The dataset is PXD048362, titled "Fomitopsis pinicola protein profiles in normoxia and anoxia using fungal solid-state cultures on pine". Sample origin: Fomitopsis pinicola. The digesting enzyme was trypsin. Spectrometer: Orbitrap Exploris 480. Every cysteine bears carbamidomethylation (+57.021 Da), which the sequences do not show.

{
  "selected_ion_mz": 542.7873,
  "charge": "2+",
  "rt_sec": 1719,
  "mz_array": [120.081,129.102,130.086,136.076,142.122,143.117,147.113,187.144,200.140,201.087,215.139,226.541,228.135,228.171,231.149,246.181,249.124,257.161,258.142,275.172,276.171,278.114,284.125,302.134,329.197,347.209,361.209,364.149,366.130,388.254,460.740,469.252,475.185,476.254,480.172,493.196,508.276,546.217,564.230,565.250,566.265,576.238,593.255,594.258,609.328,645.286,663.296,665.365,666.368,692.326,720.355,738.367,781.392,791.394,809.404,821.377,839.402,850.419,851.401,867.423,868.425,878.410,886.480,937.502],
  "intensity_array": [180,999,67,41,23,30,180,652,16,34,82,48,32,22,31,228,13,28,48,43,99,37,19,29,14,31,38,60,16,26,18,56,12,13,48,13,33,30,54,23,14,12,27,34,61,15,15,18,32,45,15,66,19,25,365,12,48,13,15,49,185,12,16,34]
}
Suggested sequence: FKAETFDVK
P(correct): 99%
Bond coverage: 8 of 8
From protein: Calnexin (FOMPIDRAFT_1040529, S8FQB4)
Position in protein: 1393-1401
Precursor neutral mass: 1083.560 Da
Stretches of unproven order: none
Peak identities:
F immonium 120.08
y1-H2O 129.10
y1-NH3 130.09
y1 147.11
y2-H2O 228.17
y2 246.18
b2 276.17
AET-H2O internal 284.13
AET internal 302.13
b3-H2O 329.20
b3 347.21
y3 361.21
TFD internal 364.15
y8-NH3^2 460.74
y8^2 469.25
b4 476.25
ETFD internal 493.20
y4 508.28
y5 609.33
y6-H2O 720.36
y6 738.37
y7-H2O 791.39
y7 809.40
b7-H2O 821.38
b7 839.40
y8 937.50